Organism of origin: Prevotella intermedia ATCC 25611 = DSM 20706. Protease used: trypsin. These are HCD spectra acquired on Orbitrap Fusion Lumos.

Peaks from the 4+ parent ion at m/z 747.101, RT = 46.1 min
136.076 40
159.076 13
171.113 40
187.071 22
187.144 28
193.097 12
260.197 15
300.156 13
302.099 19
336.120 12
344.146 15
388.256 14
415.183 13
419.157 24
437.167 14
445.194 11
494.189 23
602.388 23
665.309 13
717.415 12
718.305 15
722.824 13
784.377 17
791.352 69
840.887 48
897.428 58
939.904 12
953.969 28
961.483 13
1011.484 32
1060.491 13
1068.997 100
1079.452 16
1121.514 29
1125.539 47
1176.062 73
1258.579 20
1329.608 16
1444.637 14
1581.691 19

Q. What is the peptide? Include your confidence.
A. IGEDGYTIDDILVHDAHC[+57.0215]EDDTLQLK, 99%

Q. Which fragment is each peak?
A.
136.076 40 Y immonium
159.076 13 int GE-CO
171.113 40 b2
187.071 22 int GE
187.144 28 none
193.097 12 none
260.197 15 y2
300.156 13 b3
302.099 19 int GED
336.120 12 int DGY
344.146 15 int IDD
388.256 14 y3
415.183 13 b4
419.157 24 none
437.167 14 int DGYT
445.194 11 int TIDD
494.189 23 none
602.388 23 y5
665.309 13 y11 2+
717.415 12 y6
718.305 15 b7-H2O
722.824 13 y12 2+
784.377 17 y20 3+
791.352 69 y13 2+
840.887 48 y14 2+
897.428 58 y15 2+
939.904 12 none
953.969 28 y16 2+
961.483 13 y8
1011.484 32 y17 2+
1060.491 13 y18-NH3 2+
1068.997 100 y18 2+
1079.452 16 b10
1121.514 29 y9
1125.539 47 y19 2+
1176.062 73 y20 2+
1258.579 20 y10
1329.608 16 y11
1444.637 14 y12
1581.691 19 y13

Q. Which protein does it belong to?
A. 2-oxoacid:ferredoxin oxidoreductase subunit beta (CTI16_08245, A0A1P8JJ10), residues 252 to 277; it is shared, with other genes numbering 7.

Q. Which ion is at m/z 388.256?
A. The ion at m/z 388.256 is y3, corresponding to the last 3 residues (QLK), charge 1+.

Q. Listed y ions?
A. y2, y3, y5, y6, y8, y9, y10, y11, y12, y13, y14, y15, y16, y17, y18, y19 and y20.

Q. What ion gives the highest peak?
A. m/z 1068.997 is assigned as y18 2+, that is, the last 18 residues (DDILVHDAHCEDDTLQLK), charge 2+.